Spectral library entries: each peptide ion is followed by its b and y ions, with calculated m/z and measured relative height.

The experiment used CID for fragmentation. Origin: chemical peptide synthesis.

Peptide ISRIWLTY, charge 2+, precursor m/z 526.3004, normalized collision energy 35
182.081 639 y1
201.123 80 b2
283.129 539 y2
328.698 40 b5 2+
357.224 70 b3
385.240 60 b6 2+
396.213 130 y3
426.242 240 y6 2+
435.763 759 b7 2+
469.758 80 y7 2+
470.309 190 b4
582.292 100 y4
656.388 240 b5
695.376 40 y5
769.472 749 b6
851.477 50 y6
870.520 999 b7
938.509 40 y7

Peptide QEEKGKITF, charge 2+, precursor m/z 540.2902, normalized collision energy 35
166.086 244 y1
258.108 171 b2
267.134 926 y2
347.218 171 y6 2+
380.218 195 y3
387.151 146 b3
411.740 512 y7 2+
457.751 999 b8 2+
476.261 122 y8 2+
508.313 244 y4
515.246 97 b4
565.334 487 y5
693.429 292 y6
700.362 146 b6
813.446 317 b7
822.472 536 y7
914.494 195 b8
951.515 73 y8

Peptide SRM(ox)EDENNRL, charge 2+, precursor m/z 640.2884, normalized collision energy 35
244.140 77 b2
288.203 51 y2
323.169 26 y5 2+
391.176 51 b3
402.246 154 y3
445.204 51 y7 2+
516.289 819 y4
520.218 282 b4
574.741 589 b9 2+
635.245 333 b5
645.331 999 y5
760.358 384 y6
764.288 307 b6
992.374 102 b8
1036.436 282 y8

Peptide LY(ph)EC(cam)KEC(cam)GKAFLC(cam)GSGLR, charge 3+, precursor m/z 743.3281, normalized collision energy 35
216.632 10 y4 2+
245.143 100 y5 2+
288.203 40 y2
325.158 40 y6 2+
345.224 50 y3
357.121 380 b2
381.700 20 y7 2+
387.648 100 b5 2+
432.257 60 y4
452.170 10 b6 2+
455.234 70 y8 2+
486.164 250 b3
489.278 240 y5
490.753 50 y9 2+
532.185 50 b7 2+
554.800 60 y10 2+
560.696 40 b8 2+
583.311 210 y11 2+
624.743 500 b9 2+
646.194 240 b4
649.309 659 y6
660.262 390 b10 2+
663.326 969 y12 2+
727.848 460 y13 2+
733.796 999 b11 2+
762.393 549 y7
774.289 140 b5
790.338 280 b12 2+
791.895 210 y14 2+
870.353 120 b13 2+
871.910 480 y15 2+
898.864 70 b14 2+
903.332 130 b6
909.461 659 y8
936.432 799 y16 2+
942.380 80 b15 2+
970.891 80 b16 2+
980.498 659 y9
1027.433 120 b17 2+
1057.947 130 y17 2+
1063.362 150 b7
1108.593 40 y10
1120.384 100 b8
1165.615 50 y11
1248.479 40 b9
1454.688 30 y13
1579.668 20 b12

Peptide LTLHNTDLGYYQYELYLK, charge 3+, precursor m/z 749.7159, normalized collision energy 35
260.197 80 y2
398.203 10 b7 2+
414.729 20 y6 2+
423.260 360 y3
454.745 60 b8 2+
465.282 20 b4
478.758 60 y7 2+
483.256 60 b9 2+
536.344 230 y4
560.290 370 y8 2+
564.788 230 b10 2+
579.325 20 b5
641.821 130 y9 2+
646.320 380 b11 2+
665.387 360 y5
670.332 130 y10 2+
680.373 40 b6
710.349 260 b12 2+
726.874 50 y11 2+
784.388 60 y12 2+
791.880 240 b13 2+
795.400 130 b7
828.450 999 y6
856.402 340 b14 2+
908.484 210 b8
912.944 470 b15 2+
956.509 699 y7
960.462 10 y15 2+
965.505 320 b9
994.475 370 b16 2+
1017.004 70 y16 2+
1051.017 460 b17 2+
1119.572 549 y8
1128.568 509 b10
1282.635 50 y9
1291.632 80 b11
1339.657 50 y10
1419.690 10 b12

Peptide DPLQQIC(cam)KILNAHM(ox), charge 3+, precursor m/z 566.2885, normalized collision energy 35
166.053 20 y1
213.087 70 b2
301.142 50 y5 2+
303.112 160 y2
326.171 260 b3
357.684 50 y6 2+
374.149 130 y3
421.731 290 y7 2+
454.230 230 b4
488.192 799 y4
492.253 350 b8 2+
501.747 290 y8 2+
548.795 460 b9 2+
558.289 210 y9 2+
582.288 160 b5
601.276 949 y5
605.337 390 b10 2+
622.318 529 y10 2+
662.358 80 b11 2+
686.347 719 y11 2+
695.372 240 b6
697.877 60 b12 2+
714.360 220 y6
742.889 999 y12 2+
766.406 190 b13 2+
791.416 30 y13 2+
842.455 30 y7
855.403 330 b7
983.498 350 b8
1002.486 20 y8
1096.582 90 b9

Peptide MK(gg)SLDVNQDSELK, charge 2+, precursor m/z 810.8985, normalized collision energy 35
260.197 60 y2
374.186 280 b2
389.239 20 y3
461.218 160 b3
476.271 200 y4
573.266 60 b9 2+
574.302 120 b4
591.298 100 y5
624.309 20 y11 2+
681.304 20 b11 2+
689.329 270 b5
719.357 110 y6
737.846 20 b12 2+
745.378 280 y12 2+
788.397 330 b6
833.400 470 y7
902.440 60 b7
932.468 340 y8
1030.499 80 b8
1047.495 420 y9
1145.526 150 b9
1160.579 300 y10
1232.558 40 b10
1247.611 999 y11
1361.600 80 b11
1474.684 70 b12
1489.749 10 y12

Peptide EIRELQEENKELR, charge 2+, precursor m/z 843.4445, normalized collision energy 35
288.203 230 y2
385.214 20 b6 2+
417.246 170 y3
449.735 30 b7 2+
514.256 70 b8 2+
523.267 90 y8 2+
545.341 180 y4
571.278 30 b9 2+
579.809 110 y9 2+
635.325 230 b10 2+
641.362 70 b5
644.331 999 y10 2+
659.383 340 y5
699.847 70 b11 2+
722.381 160 y11 2+
756.389 80 b12 2+
769.420 80 b6
778.923 629 y12 2+
788.426 420 y6
898.463 40 b7
917.469 60 y7
1027.505 250 b8
1045.527 220 y8
1141.548 50 b9
1158.611 180 y9
1269.643 190 b10
1287.654 230 y10
1398.686 130 b11
1443.755 20 y11
1511.770 100 b12

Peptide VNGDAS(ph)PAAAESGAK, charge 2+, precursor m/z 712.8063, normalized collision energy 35
214.119 40 b2
218.150 10 y2
271.140 30 b3
275.171 30 y3
362.203 220 y4
386.167 130 b4
401.209 10 y9 2+
457.204 60 b5
491.246 250 y5
520.226 10 y11 2+
562.283 599 y6
577.740 30 y12 2+
606.251 350 y13 2+
624.203 40 b6
633.320 280 y7
704.357 629 y8
792.292 20 b8
801.410 999 y9
863.329 40 b9
934.367 20 b10
968.408 340 y10
1039.446 240 y11
1063.409 50 b11
1150.441 10 b12
1154.473 70 y12
1211.494 150 y13
1278.500 20 b14

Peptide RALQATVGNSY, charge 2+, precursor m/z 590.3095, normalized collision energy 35
182.081 40 y1
269.113 100 y2
341.230 50 b3
383.156 20 y3
440.178 110 y4
456.257 30 b9 2+
469.288 140 b4
499.773 999 b10 2+
539.246 110 y5
540.325 140 b5
640.294 90 y6
641.373 240 b6
711.331 70 y7
740.441 679 b7
797.463 100 b8
839.389 60 y8
911.506 190 b9
952.473 20 y9
998.538 90 b10

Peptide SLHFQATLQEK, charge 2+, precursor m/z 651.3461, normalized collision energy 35
276.155 20 y2
338.182 150 b3
404.214 30 y3
482.759 20 y8 2+
485.251 90 b4
513.772 20 b9 2+
517.298 50 y4
551.288 999 y9 2+
578.293 30 b10 2+
607.830 40 y10 2+
613.309 100 b5
618.346 140 y5
684.346 70 b6
689.383 160 y6
785.394 50 b7
817.441 230 y7
898.478 60 b8
964.510 470 y8
1026.537 70 b9
1101.569 50 y9
1155.579 70 b10

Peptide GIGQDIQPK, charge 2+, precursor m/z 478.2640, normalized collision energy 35
147.113 10 y1
171.113 160 b2
228.134 40 b3
244.166 440 y2
356.193 100 b4
364.701 60 y6 2+
372.224 270 y3
393.211 340 y7 2+
485.308 200 y4
584.304 160 b6
600.335 450 y5
712.362 420 b7
728.394 90 y6
785.415 999 y7
809.415 20 b8